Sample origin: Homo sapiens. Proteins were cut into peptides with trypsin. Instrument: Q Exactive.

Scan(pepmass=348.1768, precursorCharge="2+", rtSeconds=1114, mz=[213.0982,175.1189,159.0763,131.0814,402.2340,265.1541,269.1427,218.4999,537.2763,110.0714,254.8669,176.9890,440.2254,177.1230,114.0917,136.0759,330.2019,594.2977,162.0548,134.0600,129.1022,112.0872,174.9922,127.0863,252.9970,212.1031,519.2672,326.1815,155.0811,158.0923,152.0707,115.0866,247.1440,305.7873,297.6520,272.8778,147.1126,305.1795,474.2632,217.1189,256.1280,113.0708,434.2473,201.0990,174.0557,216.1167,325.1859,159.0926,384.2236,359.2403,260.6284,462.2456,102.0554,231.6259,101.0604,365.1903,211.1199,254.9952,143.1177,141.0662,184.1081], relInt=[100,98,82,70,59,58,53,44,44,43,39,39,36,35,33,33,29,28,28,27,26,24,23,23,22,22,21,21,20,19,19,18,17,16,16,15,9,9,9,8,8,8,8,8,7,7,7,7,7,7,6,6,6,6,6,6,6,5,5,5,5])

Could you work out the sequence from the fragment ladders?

Precursor m/z 348.1768, charge 2+, neutral mass 694.339 Da.

y series, C-terminal end first, starting from the mass of water plus a proton (19.018):
y2 213.0982: +194.0804 = a gap consistent with G + H
y3 326.1815: +113.0833 = L/I
y4 440.2254: +114.0439 = N
y5 537.2763: +97.0509 = P
y6 594.2977: +57.0214 = G
Mass difference, last y ion to MH+: 101.05 = T

b series, N-terminal end first, starting from the mass of a proton (1.007):
b2 159.0763: +158.0690 = a gap consistent with A + S, or G + T
b3 256.1280: +97.0517 = P

Result: TGPNL[gap 194.0804], incomplete where a mass is shown. Mass does not tell L from I, so L stands for either.

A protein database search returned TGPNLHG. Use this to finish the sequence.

- HG: calculated 194.080, observed 194.0804
Whole peptide: calculated 694.340 Da, measured 694.339.

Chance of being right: 98%
Matched peaks: 110.0714 = H immonium, 131.0814 = a(2), 141.0662 = b(2)-H2O, 159.0763 = b(2), 212.1031 = y(4)-NH3++, 213.0982 = y(2), 256.1280 = b(3), 260.6284 = y(5)-NH3++, 269.1427 = y(5)++, 297.6520 = y(6)++, 325.1859 = internal-PNL, 326.1815 = y(3), 365.1903 = internal-NLH, 440.2254 = y(4), 462.2456 = internal-PNLH, 537.2763 = y(5), 594.2977 = y(6)